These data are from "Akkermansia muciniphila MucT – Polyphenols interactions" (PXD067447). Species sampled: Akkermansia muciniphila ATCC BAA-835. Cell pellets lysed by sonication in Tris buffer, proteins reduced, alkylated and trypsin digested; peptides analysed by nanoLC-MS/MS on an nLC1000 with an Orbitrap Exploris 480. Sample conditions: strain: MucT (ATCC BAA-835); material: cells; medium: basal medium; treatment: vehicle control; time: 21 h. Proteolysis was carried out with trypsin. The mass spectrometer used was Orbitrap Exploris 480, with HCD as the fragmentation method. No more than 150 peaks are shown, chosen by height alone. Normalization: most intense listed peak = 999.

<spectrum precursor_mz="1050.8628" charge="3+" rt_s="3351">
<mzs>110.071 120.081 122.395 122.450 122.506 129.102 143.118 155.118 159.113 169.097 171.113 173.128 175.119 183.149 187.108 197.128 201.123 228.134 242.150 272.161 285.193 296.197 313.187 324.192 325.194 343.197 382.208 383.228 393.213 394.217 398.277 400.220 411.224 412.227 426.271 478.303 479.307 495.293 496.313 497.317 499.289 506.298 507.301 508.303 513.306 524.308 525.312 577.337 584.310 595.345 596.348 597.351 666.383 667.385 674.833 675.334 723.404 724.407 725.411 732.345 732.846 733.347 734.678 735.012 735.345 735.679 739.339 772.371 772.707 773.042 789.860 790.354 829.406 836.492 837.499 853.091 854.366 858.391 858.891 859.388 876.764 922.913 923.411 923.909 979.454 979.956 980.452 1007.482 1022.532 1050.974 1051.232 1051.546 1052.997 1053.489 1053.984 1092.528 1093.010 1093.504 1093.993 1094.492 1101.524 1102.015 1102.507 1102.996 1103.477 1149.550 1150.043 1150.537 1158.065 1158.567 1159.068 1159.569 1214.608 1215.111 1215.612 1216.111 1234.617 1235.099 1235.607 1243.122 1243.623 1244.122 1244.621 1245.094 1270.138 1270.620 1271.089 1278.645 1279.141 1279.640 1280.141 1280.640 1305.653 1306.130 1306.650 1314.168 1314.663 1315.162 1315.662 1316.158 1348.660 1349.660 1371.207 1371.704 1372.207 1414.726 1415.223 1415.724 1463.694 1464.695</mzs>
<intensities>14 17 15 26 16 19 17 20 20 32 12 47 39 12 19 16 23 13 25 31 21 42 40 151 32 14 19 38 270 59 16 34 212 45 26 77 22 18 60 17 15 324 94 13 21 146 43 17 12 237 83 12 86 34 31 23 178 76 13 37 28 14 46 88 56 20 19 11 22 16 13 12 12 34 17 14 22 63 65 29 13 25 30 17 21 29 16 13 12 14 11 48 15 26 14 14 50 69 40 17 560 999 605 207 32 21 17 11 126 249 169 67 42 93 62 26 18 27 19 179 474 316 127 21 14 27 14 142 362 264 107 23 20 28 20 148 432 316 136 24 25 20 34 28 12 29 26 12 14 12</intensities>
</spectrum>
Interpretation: [Gln->pyro-Glu]-QLVSIAAGLIPFLEHDDANRALMGSNMQR
Match confidence: 0.99
Mods: cyclisation to pyroglutamate on the N-terminus
Molecular formula: C136H220N40O42S2
Precursor error: -2.7 ppm
Explained intensity: 71%
Bond coverage: 17 of 28
Organism: Akkermansia muciniphila
Neutral mass: 3149.567 Da
Order taken from the database: Q1-V3, A18-R20, A21-Q28
Peak annotations:
immonium H	110.071
immonium F	120.081
internal GL-CO	143.118
internal VS-CO	159.113
internal VS-H2O	169.097
internal GL	171.113
internal SI-CO	173.128
y1	175.119
internal VS	187.108
a2	197.128
internal SI	201.123
internal AGL	242.150
internal SIA	272.161
a3	296.197
internal IAAG	313.187
b3	324.192
b3 M+1	325.194
internal SIAA	343.197
a4	383.228
b4-H2O	393.213
b4-H2O M+1	394.217
b4	411.224
b4 M+1	412.227
a5	496.313
a5 M+1	497.317
b5-H2O	506.298
b5-H2O M+1	507.301
b5-H2O M+2	508.303
b5	524.308
b5 M+1	525.312
b6-H2O	577.337
b6	595.345
b6 M+1	596.348
b6 M+2	597.351
b7	666.383
b7 M+1	667.385
y12(2+)	674.833
y12(2+) M+1	675.334
b8	723.404
b8 M+1	724.407
b8 M+2	725.411
y13(2+)	732.345
y13(2+) M+1	732.846
y13(2+) M+2	733.347
internal PFLEHD	739.339
y14(2+)	789.860
b9	836.492
b9 M+1	837.499
y15(2+)	858.391
y15(2+) M+1	858.891
y15(2+) M+2	859.388
y16(2+)	922.913
y16(2+) M+1	923.411
y16(2+) M+2	923.909
y17(2+)	979.454
y17(2+) M+1	979.956
y17(2+) M+2	980.452
y9	1007.482
y18(2+)	1052.997
y19-NH3(2+)	1093.010
y19-NH3(2+) M+1	1093.504
y19(2+)	1101.524
y20-NH3(2+)	1149.550
y20-NH3(2+) M+1	1150.043
y20-NH3(2+) M+2	1150.537
y20(2+)	1158.065
y20(2+) M+1	1158.567
y20(2+) M+2	1159.068
y20(2+) M+3	1159.569
y21(2+)	1214.608
y21(2+) M+1	1215.111
y21(2+) M+2	1215.612
y21(2+) M+3	1216.111
y22(2+)	1243.122
y22(2+) M+1	1243.623
y22(2+) M+2	1244.122
y22(2+) M+3	1244.621
y23(2+)	1278.645
y23(2+) M+1	1279.141
y23(2+) M+2	1279.640
y23(2+) M+3	1280.141
y24-NH3(2+)	1305.653
y24(2+)	1314.168
y24(2+) M+1	1314.663
y24(2+) M+2	1315.162
y24(2+) M+3	1315.662
y12	1348.660
y12 M+1	1349.660
y13	1463.694
y13 M+1	1464.695